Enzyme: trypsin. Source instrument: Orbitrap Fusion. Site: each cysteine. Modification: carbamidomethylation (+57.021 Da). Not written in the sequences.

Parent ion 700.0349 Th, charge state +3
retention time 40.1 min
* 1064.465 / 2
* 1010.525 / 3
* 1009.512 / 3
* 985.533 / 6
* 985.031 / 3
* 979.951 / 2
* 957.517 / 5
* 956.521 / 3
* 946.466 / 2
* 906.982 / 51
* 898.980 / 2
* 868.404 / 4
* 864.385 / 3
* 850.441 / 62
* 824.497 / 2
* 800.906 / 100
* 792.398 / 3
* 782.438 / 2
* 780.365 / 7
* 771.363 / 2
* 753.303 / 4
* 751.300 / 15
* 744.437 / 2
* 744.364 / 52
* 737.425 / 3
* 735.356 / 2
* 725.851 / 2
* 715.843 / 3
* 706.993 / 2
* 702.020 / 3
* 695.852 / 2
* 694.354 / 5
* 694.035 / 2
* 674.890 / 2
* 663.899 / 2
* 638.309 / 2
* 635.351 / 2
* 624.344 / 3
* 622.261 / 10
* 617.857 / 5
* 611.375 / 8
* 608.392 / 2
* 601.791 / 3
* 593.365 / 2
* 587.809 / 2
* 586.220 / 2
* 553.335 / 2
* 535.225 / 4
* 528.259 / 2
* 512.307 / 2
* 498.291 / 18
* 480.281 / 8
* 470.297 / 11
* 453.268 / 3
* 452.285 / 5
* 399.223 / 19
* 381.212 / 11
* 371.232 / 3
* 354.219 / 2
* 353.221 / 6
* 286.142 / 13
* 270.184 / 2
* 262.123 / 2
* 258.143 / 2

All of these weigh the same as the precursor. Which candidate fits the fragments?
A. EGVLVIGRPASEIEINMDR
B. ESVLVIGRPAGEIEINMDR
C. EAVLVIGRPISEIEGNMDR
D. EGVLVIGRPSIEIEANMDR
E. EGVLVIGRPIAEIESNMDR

The answer is EGVLVIGRPIAEIESNMDR, option E. Count the b and y ions that match: 14 for A, 3 for B, 4 for C, 14 for D and 19 for E.

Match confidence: very high, 99%
Peak labels:
* 258.143 = a3
* 286.142 = b3
* 381.212 = b4-H2O
* 399.223 = b4
* 470.297 = a5
* 480.281 = b5-H2O
* 498.291 = b5
* 535.225 = y4
* 553.335 = b11++
* 593.365 = b6-H2O
* 611.375 = b6
* 617.857 = b12++
* 622.261 = y5
* 694.035 = prec-H2O+++
* 694.354 = prec-NH3+++
* 735.356 = y13-H2O++
* 744.364 = y13++
* 751.300 = y6
* 782.438 = b15++
* 792.398 = y14-NH3++
* 800.906 = y14++
* 824.497 = b8
* 850.441 = y15++
* 864.385 = y7
* 906.982 = y16++
* 956.521 = y17++
* 985.031 = y18++
* 985.533 = y18++ M+1
* 1064.465 = y9